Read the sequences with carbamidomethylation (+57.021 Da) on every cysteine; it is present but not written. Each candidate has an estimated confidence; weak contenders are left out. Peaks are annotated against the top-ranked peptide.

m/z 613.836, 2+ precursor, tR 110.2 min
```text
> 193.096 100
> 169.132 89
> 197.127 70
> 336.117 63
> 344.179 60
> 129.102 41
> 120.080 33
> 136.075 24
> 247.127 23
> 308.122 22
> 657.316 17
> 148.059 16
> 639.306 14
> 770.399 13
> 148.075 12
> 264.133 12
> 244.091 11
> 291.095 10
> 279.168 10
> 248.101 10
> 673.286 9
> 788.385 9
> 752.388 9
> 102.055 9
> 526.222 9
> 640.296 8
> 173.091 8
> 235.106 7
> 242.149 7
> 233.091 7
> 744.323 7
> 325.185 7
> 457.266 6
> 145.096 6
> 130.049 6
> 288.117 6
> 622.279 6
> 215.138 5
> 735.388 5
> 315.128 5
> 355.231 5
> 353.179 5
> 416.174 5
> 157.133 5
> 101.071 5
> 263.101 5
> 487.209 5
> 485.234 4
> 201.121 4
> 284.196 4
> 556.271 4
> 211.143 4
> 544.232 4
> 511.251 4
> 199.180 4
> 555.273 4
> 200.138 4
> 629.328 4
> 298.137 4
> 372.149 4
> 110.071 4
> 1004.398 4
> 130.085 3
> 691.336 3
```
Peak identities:
148.059 → y1
247.127 → y2
344.179 → y3
457.266 → y4
173.091 → b2
288.117 → b3
416.174 → b4
487.209 → b5
544.232 → b6
657.316 → b7
770.399 → b8
130.049 → y1-H2O
526.222 → b6-H2O
639.306 → b7-H2O
752.388 → b8-H2O
145.096 → a2
242.149 → internal-AGL
284.196 → internal-GLI
315.128 → internal-ADQ
355.231 → internal-AGLI
372.149 → internal-DQAG
101.071 → imm(Q)
102.055 → imm(E)
Ranking:
- TADQAGLIIPVE (confidence 0.99)
Formula: C54H91N13O19; Monoisotopic mass: 1225.6554 Da; Explained intensity: 27%; Cleavages seen: 10 of 11; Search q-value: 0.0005; Organism: Bacillus subtilis; Neutral mass: 1225.657 Da; Order taken from the database: T1-A2

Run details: Organism of origin: Bacillus subtilis subsp. subtilis str. 168. Sample details: strain: 168 trp+; material: cells (intracellular proteins); extract: Lys-C digest; method: Q Exactive, HCD. Ions fragmented via HCD.